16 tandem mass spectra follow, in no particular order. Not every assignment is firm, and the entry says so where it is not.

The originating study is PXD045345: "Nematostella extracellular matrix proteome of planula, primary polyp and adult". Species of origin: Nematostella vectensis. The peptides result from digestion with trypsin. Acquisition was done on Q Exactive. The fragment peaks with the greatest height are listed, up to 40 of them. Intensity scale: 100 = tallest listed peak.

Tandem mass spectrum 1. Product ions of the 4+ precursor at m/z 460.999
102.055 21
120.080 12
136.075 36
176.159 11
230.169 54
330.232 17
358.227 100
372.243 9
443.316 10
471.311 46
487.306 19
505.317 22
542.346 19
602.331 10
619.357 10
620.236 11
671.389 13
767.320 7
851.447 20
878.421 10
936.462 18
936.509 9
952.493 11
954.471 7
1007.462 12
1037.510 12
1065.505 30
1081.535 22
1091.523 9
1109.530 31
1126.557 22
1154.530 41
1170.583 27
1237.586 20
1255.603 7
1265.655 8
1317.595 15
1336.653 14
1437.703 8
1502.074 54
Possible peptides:
1) [TMT6plex]-QLAEGLTELNEK[TMT6plex] with a calcium ion in place of two protons (+37.947 Da); the site is not settled | 0.90
Neutral mass: 1839.967 Da
Peak identities:
- Imm-E, 102.055
- whole tag, 230.169
- a1, 330.232
- b1, 358.227
- a2, 443.316
- b2, 471.311
- y2-H2O, 487.306
- y2, 505.317
- b3, 542.346
- y3-NH3, 602.331
- y3, 619.357
- b4, 671.389
- a8, 1081.535
- b8-H2O, 1091.523
- b8, 1109.530
- y8, 1170.583
- b10, 1336.653

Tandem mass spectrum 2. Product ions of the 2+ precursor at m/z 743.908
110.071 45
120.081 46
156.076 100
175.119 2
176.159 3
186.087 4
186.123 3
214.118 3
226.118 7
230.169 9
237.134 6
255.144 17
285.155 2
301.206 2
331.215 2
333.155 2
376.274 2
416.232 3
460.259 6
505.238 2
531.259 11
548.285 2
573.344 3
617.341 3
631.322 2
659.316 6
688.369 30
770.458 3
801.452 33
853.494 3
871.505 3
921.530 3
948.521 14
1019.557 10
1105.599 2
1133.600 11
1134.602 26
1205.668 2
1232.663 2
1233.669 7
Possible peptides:
1) [TMT6plex]-TELDLFANVVH | 0.99
Chemical formula: C65[13C]4H108N15[15N]O20
Explained intensity: 80%
Bond coverage: 10 of 10
Neutral mass: 1485.801 Da
Peak identities:
- Imm-H, 110.071
- Imm-F, 120.081
- y1, 156.076
- int AN, 186.087
- int NV-CO, 186.123
- int NV, 214.118
- whole tag, 230.169
- y2-H2O, 237.134
- y2, 255.144
- int ANV, 285.155
- b1, 331.215
- int FAN, 333.155
- b2, 460.259
- b3, 573.344
- b4, 688.369
- b5, 801.452
- b6, 948.521
- b7, 1019.557
- a8, 1105.599
- b8, 1133.600
- b9, 1232.663

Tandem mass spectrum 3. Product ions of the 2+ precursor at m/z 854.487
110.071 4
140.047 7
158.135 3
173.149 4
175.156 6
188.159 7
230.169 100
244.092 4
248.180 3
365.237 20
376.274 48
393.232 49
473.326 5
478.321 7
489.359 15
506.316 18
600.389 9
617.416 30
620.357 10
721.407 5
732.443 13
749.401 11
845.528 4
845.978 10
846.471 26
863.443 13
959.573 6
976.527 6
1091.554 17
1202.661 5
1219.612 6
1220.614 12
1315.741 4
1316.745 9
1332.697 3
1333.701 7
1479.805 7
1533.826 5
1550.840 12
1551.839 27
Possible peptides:
1) [TMT6plex]-YINENIDQIK[TMT6plex] | 0.99
Chemical formula: C71[13C]8H128N16[15N]2O23
Explained intensity: 74%
Bond coverage: 9 of 9
Neutral mass: 1706.959 Da
Peak identities:
- whole tag, 230.169
- int NE, 244.092
- a1, 365.237
- y1, 376.274
- b1, 393.232
- a2, 478.321
- y2, 489.359
- b2, 506.316
- y3-NH3, 600.389
- y3, 617.416
- b3, 620.357
- a4, 721.407
- y4, 732.443
- b4, 749.401
- y5, 845.528
- p-NH3++, 845.978
- b5, 863.443
- y6, 959.573
- b6, 976.527
- b7, 1091.554
- y8, 1202.661
- b8, 1219.612
- y9, 1315.741
- b9, 1332.697

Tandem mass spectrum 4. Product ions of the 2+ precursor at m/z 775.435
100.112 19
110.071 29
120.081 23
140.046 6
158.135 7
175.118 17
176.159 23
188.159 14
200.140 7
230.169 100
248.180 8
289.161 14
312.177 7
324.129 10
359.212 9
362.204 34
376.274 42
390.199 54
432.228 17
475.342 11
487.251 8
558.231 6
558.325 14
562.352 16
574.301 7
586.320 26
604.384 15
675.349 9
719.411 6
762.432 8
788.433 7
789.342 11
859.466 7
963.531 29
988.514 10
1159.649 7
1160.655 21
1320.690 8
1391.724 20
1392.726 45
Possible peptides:
1) [TMT6plex]-SDAATIAEWK[TMT6plex] | 0.99
Chemical formula: C64[13C]8H114N14[15N]2O21
Explained intensity: 31%
Bond coverage: 7 of 9
Neutral mass: 1548.855 Da
Peak identities:
- whole tag, 230.169
- y1, 376.274
- b2, 432.228
- y2, 562.352
- b4, 574.301
- b5, 675.349
- y4, 762.432
- b6, 788.433
- b7, 859.466
- b8, 988.514

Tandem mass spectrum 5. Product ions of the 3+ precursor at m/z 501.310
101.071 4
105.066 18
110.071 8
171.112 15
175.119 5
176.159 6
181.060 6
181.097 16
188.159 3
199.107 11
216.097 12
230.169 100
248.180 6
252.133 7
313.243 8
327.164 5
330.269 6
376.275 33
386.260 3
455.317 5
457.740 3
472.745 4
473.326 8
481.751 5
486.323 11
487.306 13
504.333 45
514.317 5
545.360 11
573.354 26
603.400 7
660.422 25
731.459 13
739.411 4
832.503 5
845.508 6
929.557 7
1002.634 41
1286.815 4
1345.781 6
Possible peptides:
1) SQK[TMT6plex]PTAGVQK[TMT6plex] | 0.99
Chemical formula: C60[13C]8H118N16[15N]2O19
Explained intensity: 61%
Bond coverage: 8 of 9
Neutral mass: 1500.908 Da
Peak identities:
- Imm-Q, 101.071
- b2, 216.097
- whole tag, 230.169
- int PTAG, 327.164
- y1, 376.275
- y2-H2O, 486.323
- y2-NH3, 487.306
- y2, 504.333
- a3, 545.360
- b3, 573.354
- y3, 603.400
- y4, 660.422
- y5, 731.459
- y6, 832.503
- y7, 929.557
- y8, 1286.815

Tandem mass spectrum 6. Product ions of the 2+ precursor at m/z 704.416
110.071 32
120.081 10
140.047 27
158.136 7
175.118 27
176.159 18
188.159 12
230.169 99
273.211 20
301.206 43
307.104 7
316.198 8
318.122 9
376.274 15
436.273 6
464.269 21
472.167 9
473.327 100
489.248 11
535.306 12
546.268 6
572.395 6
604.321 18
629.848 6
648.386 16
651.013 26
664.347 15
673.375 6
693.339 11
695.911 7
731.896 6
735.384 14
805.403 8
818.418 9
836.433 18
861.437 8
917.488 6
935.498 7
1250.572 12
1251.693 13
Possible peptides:
1) [TMT6plex]-AYAEATVPK[TMT6plex] | 0.99
Chemical formula: C59[13C]8H108N12[15N]2O18
Explained intensity: 55%
Bond coverage: 8 of 8
Neutral mass: 1406.817 Da
Peak identities:
- whole tag, 230.169
- a1, 273.211
- b1, 301.206
- y1, 376.274
- a2, 436.273
- b2, 464.269
- y2, 473.327
- b3, 535.306
- y3, 572.395
- b4, 664.347
- b5, 735.384
- b6-H2O, 818.418
- b6, 836.433
- b7-H2O, 917.488
- b7, 935.498

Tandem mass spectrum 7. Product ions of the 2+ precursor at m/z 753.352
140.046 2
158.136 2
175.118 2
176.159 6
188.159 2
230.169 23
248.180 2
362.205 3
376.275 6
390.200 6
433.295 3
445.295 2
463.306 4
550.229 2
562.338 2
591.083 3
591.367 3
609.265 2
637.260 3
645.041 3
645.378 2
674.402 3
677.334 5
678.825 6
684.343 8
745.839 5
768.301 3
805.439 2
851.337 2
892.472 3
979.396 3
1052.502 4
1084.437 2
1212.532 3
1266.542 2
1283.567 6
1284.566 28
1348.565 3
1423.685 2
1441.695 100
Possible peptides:
1) [TMT6plex]-C[Carbamidomethyl]C[Carbamidomethyl]SMM[Oxidation]QSK[TMT6plex] | 0.85
2) [TMT6plex]-C[Carbamidomethyl]C[Carbamidomethyl]SM[Oxidation]MQSK[TMT6plex] | 0.05
These differ only in where the modification sits.
Chemical formula: C53[13C]8H106N14[15N]2O19S4
Explained intensity: 27%
Bond coverage: 7 of 7
Neutral mass: 1504.689 Da
Peak identities, taking the likeliest candidate:
- whole tag, 230.169
- a1, 362.205
- y1, 376.275
- b1, 390.200
- y2-H2O, 445.295
- y2, 463.306
- b2, 550.229
- y3, 591.367
- a3, 609.265
- b3, 637.260
- y4-CH4SO, 674.402
- b4, 768.301
- y5-CH4SO, 805.439
- b5-CH4SO, 851.337
- y6-CH4SO, 892.472
- b6-CH4SO, 979.396
- y7-CH4SO, 1052.502

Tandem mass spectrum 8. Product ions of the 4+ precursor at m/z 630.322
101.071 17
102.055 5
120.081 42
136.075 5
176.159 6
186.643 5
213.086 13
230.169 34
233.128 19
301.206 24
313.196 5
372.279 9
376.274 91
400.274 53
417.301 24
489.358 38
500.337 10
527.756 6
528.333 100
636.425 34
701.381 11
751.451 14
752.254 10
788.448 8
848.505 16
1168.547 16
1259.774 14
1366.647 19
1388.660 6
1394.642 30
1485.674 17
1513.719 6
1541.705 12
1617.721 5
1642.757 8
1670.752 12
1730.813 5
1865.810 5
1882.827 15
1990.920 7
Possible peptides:
1) [TMT6plex]-AVQPYLDNPEFEPDFIK[TMT6plex] + a potassium ion in place of a proton (+37.956 Da) (site open) | 0.90
Neutral mass: 2517.259 Da
Peak identities:
- Imm-Q, 101.071
- Imm-E, 102.055
- Imm-F, 120.081
- Imm-Y, 136.075
- int PD, 213.086
- whole tag, 230.169
- b1, 301.206
- a2, 372.279
- y1, 376.274
- b2, 400.274
- y2, 489.358
- a3, 500.337
- b3, 528.333
- y3, 636.425
- y4, 751.451
- b5, 788.448
- y5, 848.505
- b8, 1168.547
- a10, 1366.647
- b10, 1394.642
- a11, 1513.719
- b11, 1541.705
- y11, 1617.721
- a12, 1642.757
- b12, 1670.752
- y12, 1730.813
- b14-NH3, 1865.810
- b14, 1882.827
- y14, 1990.920

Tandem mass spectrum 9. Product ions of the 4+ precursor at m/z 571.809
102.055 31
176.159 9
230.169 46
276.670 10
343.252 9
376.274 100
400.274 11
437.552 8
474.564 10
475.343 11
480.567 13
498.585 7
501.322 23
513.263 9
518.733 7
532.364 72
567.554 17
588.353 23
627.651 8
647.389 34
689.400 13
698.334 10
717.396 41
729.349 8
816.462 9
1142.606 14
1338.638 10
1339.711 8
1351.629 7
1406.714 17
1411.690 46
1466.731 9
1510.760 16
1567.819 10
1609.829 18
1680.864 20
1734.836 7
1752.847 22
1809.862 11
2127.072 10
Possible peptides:
1) [TMT6plex]-LGTSEVEQVQTVVDGVK[TMT6plex] + a calcium ion in place of two protons (+37.947 Da) (site open) | 0.90
Neutral mass: 2283.207 Da
Peak identities:
- Imm-E, 102.055
- whole tag, 230.169
- b1, 343.252
- y1, 376.274
- b2, 400.274
- y2, 475.343
- b3, 501.322
- y3, 532.364
- p-NH3++++, 567.554
- b4, 588.353
- y4, 647.389
- a5, 689.400
- b5, 717.396
- b6, 816.462
- p++, 1142.606
- b10, 1338.638
- y12, 1567.819
- b14-H2O, 1734.836
- b14, 1752.847
- b15, 1809.862

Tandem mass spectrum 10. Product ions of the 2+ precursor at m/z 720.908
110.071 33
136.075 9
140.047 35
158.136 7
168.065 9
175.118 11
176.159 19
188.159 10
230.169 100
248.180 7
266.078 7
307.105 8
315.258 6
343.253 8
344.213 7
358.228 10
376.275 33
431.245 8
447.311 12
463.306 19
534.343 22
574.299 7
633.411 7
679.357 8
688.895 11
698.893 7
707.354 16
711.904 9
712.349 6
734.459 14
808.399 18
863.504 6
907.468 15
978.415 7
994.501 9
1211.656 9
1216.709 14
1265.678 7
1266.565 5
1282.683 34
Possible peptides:
1) [TMT6plex]-GGSFQ[Deamidated]TVSAK[TMT6plex] | 0.99
Chemical formula: C58[13C]8H107N13[15N]2O20
Explained intensity: 48%
Bond coverage: 8 of 9
Neutral mass: 1439.801 Da
Peak identities:
- whole tag, 230.169
- b2, 344.213
- y1, 376.275
- b3, 431.245
- y2, 447.311
- y3, 534.343
- y4, 633.411
- a5, 679.357
- b5, 707.354
- p-H2O++, 711.904
- y5, 734.459
- b6, 808.399
- y6, 863.504
- b7, 907.468
- b8, 994.501

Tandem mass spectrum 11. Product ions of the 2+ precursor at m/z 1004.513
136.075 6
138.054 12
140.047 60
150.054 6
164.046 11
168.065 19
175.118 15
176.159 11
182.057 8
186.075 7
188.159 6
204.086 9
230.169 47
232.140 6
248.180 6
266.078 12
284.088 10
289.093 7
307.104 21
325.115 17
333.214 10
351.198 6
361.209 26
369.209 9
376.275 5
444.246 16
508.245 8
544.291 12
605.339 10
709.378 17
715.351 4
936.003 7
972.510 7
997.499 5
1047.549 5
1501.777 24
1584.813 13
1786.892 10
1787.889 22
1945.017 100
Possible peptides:
1) [TMT6plex]-MM[Oxidation]PVQETNVQPYIGR | 0.80
Neutral mass: 2007.011 Da
Peak identities:
- Imm-Y, 136.075
- y1, 175.118
- whole tag, 230.169
- y2, 232.140
- a1, 333.214
- b1, 361.209
- b2-CH4SO, 444.246
- b2, 508.245
- y5, 605.339
- p-CH4SO++, 972.510
- y9, 1047.549

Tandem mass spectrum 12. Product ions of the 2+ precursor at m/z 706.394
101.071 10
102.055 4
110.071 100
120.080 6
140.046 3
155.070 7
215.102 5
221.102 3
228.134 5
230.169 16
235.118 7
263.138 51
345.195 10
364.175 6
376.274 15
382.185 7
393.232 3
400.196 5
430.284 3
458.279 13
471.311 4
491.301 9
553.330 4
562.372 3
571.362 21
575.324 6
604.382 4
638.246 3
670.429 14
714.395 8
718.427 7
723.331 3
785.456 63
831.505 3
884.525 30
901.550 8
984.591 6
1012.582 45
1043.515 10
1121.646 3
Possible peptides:
1) [TMT6plex]-DILVDVQHPF | 0.99
Chemical formula: C63[13C]4H103N14[15N]O18
Explained intensity: 79%
Bond coverage: 8 of 9
Neutral mass: 1410.773 Da
Peak identities:
- Imm-Q, 101.071
- Imm-H, 110.071
- Imm-F, 120.080
- int VD, 215.102
- int VQ, 228.134
- whole tag, 230.169
- int HP, 235.118
- y2, 263.138
- b1, 345.195
- y3-H2O, 382.185
- y3, 400.196
- a2, 430.284
- b2, 458.279
- b3, 571.362
- b8++, 575.324
- b4, 670.429
- b5, 785.456
- b6, 884.525
- a7, 984.591
- b7, 1012.582

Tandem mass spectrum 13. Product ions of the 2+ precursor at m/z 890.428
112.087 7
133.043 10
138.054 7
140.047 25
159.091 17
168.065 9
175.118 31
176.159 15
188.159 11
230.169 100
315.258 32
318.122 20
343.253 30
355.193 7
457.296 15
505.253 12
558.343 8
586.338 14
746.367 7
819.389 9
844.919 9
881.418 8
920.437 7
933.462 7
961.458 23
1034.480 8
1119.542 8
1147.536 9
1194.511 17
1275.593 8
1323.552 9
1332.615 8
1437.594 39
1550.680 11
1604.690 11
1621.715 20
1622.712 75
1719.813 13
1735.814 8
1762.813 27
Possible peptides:
1) [TMT6plex]-INEC[Carbamidomethyl]NTWQGLC[Carbamidomethyl]R | 0.99
Chemical formula: C71[13C]4H119N22[15N]O23S2
Explained intensity: 65%
Bond coverage: 10 of 11
Neutral mass: 1778.841 Da
Peak identities:
- Imm-R-NH3, 112.087
- Imm-C(cam), 133.043
- Imm-W, 159.091
- y1, 175.118
- whole tag, 230.169
- a1, 315.258
- y2-NH3, 318.122
- b1, 343.253
- b2, 457.296
- y4, 505.253
- a3, 558.343
- b3, 586.338
- b4, 746.367
- y6, 819.389
- p-H2O++, 881.418
- y7, 920.437
- a6, 933.462
- b6, 961.458
- y8, 1034.480
- a7, 1119.542
- b7, 1147.536
- y9, 1194.511
- b8, 1275.593
- y10, 1323.552
- b9, 1332.615
- y11, 1437.594

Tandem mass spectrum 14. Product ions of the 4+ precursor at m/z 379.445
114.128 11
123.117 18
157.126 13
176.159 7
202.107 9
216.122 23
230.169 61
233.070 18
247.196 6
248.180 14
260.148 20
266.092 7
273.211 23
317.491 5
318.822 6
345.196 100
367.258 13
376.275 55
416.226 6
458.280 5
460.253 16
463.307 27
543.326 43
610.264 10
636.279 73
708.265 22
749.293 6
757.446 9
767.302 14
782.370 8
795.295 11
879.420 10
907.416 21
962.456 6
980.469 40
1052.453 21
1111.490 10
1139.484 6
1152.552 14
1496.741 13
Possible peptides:
1) [TMT6plex]-DIAWSPDSK[TMT6plex], carrying a calcium ion in place of two protons (+37.947 Da) at an undetermined site | 0.90
Neutral mass: 1513.751 Da
Peak identities:
- whole tag, 230.169
- b1, 345.196
- y1, 376.275
- b2, 458.280
- y2, 463.307
- b7, 1052.453
- a8, 1111.490
- b8, 1139.484
- y8-H2O, 1152.552

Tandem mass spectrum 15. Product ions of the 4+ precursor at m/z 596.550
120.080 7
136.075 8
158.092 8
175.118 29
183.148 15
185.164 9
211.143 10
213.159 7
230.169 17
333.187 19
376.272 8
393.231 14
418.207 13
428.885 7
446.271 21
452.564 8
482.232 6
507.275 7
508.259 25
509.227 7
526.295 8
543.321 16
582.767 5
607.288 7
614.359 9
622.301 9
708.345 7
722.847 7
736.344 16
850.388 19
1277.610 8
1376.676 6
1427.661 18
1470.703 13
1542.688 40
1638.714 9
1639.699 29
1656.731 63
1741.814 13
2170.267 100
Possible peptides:
1) [TMT6plex]-YDNNNIVLVDDNLAPLGTR with a calcium ion in place of two protons (+37.947 Da) (unlocalised) | 0.90
Neutral mass: 2382.171 Da
Peak identities:
- Imm-Y, 136.075
- y1-NH3, 158.092
- y1, 175.118
- int PL-CO, 183.148
- int IV-CO, 185.164
- int PL, 211.143
- int IV, 213.159
- whole tag, 230.169
- y3, 333.187
- b1, 393.231
- y4, 446.271
- b2, 508.259
- y5-NH3, 526.295
- y5, 543.321
- y6, 614.359
- b3, 622.301
- a4, 708.345
- b4, 736.344
- b5, 850.388
- b10, 1427.661
- b11, 1542.688
- b12-H2O, 1638.714
- b12-NH3, 1639.699
- b12, 1656.731

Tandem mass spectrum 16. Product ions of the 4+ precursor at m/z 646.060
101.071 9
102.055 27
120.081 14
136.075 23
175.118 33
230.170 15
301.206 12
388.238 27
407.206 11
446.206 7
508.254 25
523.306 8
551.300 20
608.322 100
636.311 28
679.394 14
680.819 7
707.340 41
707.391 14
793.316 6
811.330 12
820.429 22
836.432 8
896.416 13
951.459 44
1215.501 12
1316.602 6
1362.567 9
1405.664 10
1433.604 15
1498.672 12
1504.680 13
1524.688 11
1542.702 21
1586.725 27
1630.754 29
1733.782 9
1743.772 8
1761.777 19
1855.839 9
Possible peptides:
1) [TMT6plex]-ASYGVEDPEFAVTQLAQTTMR and a potassium ion in place of a proton (+37.956 Da), position not fixed by the fragments | 0.90
Neutral mass: 2580.211 Da
Peak identities:
- Imm-Q, 101.071
- Imm-E, 102.055
- Imm-F, 120.081
- Imm-Y, 136.075
- y1, 175.118
- whole tag, 230.170
- b1, 301.206
- b2, 388.238
- y3, 407.206
- y4, 508.254
- a3, 523.306
- b3, 551.300
- b4, 608.322
- y5, 636.311
- a5, 679.394
- y6, 707.340
- b5, 707.391
- y7, 820.429
- b6, 836.432
- b7, 951.459
- b9, 1215.501
- b10, 1362.567
- b11, 1433.604
- y14, 1630.754
- a14, 1733.782
- b14-H2O, 1743.772
- b14, 1761.777